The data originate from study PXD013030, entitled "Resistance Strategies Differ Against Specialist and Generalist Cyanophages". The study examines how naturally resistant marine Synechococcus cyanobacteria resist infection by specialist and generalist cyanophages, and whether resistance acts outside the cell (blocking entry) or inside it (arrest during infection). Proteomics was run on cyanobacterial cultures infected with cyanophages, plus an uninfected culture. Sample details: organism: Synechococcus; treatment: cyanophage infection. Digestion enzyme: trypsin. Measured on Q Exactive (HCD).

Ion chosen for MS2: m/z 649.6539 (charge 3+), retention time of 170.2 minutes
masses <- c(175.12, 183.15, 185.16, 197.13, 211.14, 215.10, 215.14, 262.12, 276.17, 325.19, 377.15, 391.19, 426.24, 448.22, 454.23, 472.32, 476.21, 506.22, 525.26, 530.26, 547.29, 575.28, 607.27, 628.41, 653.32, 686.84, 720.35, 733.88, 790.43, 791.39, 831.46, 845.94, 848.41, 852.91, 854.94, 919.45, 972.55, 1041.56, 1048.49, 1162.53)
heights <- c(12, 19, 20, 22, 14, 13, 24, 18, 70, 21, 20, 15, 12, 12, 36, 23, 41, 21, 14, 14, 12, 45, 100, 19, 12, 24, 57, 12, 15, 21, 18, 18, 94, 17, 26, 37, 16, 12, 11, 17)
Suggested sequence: VDFNVPLNEAGAITDDTR, probability 0.99
Elemental formula: C83H131N23O31
Calculated monoisotopic mass: 1945.9381 Da
Share of listed intensity explained: 77%
Bonds covered: 14 of 17
Explained peaks:
y5+ 607.27
y8+ 848.41
y2+ 276.17
y6+ 720.35
b5+ 575.28
b4+ 476.21
y9+ 919.45
internal PLNE 454.23
internal IT 215.14
y13++ 686.84
internal VP 197.13
y4+ 506.22
y7+ 791.39
internal PLN 325.19
internal DFN 377.15
internal PL-CO 183.15
internal FN 262.12
y11+ 1162.53
y3+ 391.19
internal PL 211.14
internal PLNEA 525.26
b2+ 215.10
y1+ 175.12
a5+ 547.29
a4+ 448.22
y10+ 1048.49